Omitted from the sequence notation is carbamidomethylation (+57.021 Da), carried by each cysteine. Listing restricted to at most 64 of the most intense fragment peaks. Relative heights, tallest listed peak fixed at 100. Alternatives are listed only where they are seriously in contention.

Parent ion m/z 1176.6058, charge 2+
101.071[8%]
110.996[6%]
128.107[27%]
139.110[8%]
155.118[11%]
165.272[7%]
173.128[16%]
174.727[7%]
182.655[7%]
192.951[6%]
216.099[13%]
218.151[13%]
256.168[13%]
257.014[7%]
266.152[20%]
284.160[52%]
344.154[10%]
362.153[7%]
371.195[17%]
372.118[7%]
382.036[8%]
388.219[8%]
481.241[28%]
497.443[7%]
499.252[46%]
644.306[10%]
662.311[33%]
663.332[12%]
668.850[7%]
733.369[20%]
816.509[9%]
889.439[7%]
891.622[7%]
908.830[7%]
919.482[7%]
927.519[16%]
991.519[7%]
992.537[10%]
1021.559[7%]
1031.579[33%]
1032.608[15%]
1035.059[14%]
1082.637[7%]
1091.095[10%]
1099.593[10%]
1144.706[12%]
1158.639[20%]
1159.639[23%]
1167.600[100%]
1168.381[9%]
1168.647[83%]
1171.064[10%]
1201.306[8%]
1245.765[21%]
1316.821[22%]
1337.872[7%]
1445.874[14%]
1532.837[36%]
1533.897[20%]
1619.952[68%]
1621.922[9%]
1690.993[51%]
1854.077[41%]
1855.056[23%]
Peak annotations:
218.151 → y2+
816.509 → y7+
1031.579 → y9+
1532.837 → y14+
991.519 → y18++
284.160 → b2+
371.195 → b3+
499.252 → b4+
662.311 → b5+
733.369 → b6+
927.519 → y8-NH3+
266.152 → b2-H2O+
481.241 → b4-H2O+
644.306 → b5-H2O+
128.107 → a1+
256.168 → a2+
1167.600 → parent-H2O++
101.071 → imm Q
Peptide matches: {"[+42.0106]-LQSQYASSEATISQLRSELAK": "very likely"}
Modified residues: acetylation on the N-terminus
Theoretical neutral mass: 2351.1969 Da
Backbone bonds with an ion: 9 of 20
From protein: Early endosome antigen 1 (EEA1, Q15075)
Organism: Homo sapiens
Precursor neutral mass: 2351.197 Da
Stretches of unproven order: L1-Q2, S8-I12, S13-Q14, L15-L19, A20-K21

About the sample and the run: The sample is from Homo sapiens. The proteins were cleaved with trypsin. Dissociation method: HCD.